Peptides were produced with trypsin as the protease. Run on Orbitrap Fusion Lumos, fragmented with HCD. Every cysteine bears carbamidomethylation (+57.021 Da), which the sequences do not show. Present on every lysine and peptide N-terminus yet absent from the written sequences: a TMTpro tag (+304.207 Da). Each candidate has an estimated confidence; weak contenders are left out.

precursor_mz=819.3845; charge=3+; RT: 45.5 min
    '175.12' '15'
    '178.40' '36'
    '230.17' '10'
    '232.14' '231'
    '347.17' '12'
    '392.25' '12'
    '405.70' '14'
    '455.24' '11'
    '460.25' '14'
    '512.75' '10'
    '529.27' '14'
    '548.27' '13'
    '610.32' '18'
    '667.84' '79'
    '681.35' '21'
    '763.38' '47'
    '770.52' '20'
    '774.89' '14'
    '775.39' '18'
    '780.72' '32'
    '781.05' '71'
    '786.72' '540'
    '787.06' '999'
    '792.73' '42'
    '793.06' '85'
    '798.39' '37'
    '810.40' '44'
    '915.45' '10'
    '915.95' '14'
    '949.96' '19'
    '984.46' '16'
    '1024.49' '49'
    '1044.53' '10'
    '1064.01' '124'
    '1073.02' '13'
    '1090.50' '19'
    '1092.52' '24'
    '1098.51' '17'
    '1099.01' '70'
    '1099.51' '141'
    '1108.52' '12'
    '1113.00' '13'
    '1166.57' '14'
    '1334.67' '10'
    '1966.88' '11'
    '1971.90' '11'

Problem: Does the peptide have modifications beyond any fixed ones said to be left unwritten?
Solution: Yes. Mods: phosphorylation on S16.

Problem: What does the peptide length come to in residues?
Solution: A total of 20 residues.

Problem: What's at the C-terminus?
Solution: Arginine, R.

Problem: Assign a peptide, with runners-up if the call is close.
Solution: SSMAEVDAAMAARPHS(ph)IDGR
Confidence in the match: 0.99

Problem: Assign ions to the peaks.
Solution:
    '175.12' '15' y1+
    '178.40' '36' unassigned
    '230.17' '10' unassigned
    '232.14' '231' y2+
    '347.17' '12' y3+
    '392.25' '12' b1+
    '405.70' '14' unassigned
    '455.24' '11' unassigned
    '460.25' '14' y4+
    '512.75' '10' unassigned
    '529.27' '14' y5-H3PO4+
    '548.27' '13' unassigned
    '610.32' '18' b3+
    '667.84' '79' y13-H3PO4++
    '681.35' '21' b4+
    '763.38' '47' y7-H3PO4+
    '770.52' '20' unassigned
    '774.89' '14' y15-H3PO4++
    '775.39' '18' y15-H3PO4++ M+1
    '780.72' '32' unassigned
    '781.05' '71' unassigned
    '786.72' '540' prec-H3PO4+++
    '787.06' '999' prec-H3PO4+++ M+1
    '792.73' '42' unassigned
    '793.06' '85' unassigned
    '798.39' '37' b13++
    '810.40' '44' b5+
    '915.45' '10' b15++
    '915.95' '14' b15++ M+1
    '949.96' '19' b16-H3PO4++
    '984.46' '16' unassigned
    '1024.49' '49' b7+
    '1044.53' '10' unassigned
    '1064.01' '124' b18-H3PO4++
    '1073.02' '13' unassigned
    '1090.50' '19' unassigned
    '1092.52' '24' unassigned
    '1098.51' '17' unassigned
    '1099.01' '70' unassigned
    '1099.51' '141' unassigned
    '1108.52' '12' unassigned
    '1113.00' '13' b18++
    '1166.57' '14' b9+
    '1334.67' '10' y13-H3PO4+
    '1966.88' '11' unassigned
    '1971.90' '11' unassigned

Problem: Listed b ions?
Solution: b1, b3, b4, b5, b7, b9, b13, b15 and b18.